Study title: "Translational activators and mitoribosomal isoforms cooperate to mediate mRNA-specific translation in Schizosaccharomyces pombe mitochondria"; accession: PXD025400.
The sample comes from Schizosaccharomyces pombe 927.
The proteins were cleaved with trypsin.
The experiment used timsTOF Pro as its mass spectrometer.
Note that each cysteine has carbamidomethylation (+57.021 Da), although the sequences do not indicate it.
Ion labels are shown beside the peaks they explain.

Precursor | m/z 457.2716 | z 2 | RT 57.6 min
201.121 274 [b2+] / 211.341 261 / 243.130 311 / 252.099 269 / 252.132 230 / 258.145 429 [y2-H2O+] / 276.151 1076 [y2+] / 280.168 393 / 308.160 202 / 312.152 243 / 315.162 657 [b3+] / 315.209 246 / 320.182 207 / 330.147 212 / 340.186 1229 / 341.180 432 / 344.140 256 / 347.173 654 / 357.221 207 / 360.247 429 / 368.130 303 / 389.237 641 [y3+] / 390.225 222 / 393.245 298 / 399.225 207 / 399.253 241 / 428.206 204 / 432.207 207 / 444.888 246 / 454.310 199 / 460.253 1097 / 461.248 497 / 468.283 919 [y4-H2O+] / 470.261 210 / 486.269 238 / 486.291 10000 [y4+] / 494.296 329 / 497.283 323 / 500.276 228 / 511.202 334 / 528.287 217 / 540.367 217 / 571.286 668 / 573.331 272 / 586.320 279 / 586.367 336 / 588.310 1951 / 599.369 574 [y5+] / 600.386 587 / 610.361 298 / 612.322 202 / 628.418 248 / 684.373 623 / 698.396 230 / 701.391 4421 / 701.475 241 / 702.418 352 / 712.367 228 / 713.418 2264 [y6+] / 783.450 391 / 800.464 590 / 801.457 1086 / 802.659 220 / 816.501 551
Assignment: SLNIPIEK
Conf.: 0.99
Competing matches: none close
Molecular formula: C41H72N10O13; Matched intensity: 40%; Backbone bonds with an ion: 5 of 7; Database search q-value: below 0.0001; Protein match: Tyrosine--tRNA ligase, cytoplasmic (tys1, O14055); Location: 105-112; Taxon: Schizosaccharomyces pombe; Precursor neutral mass: 912.529 Da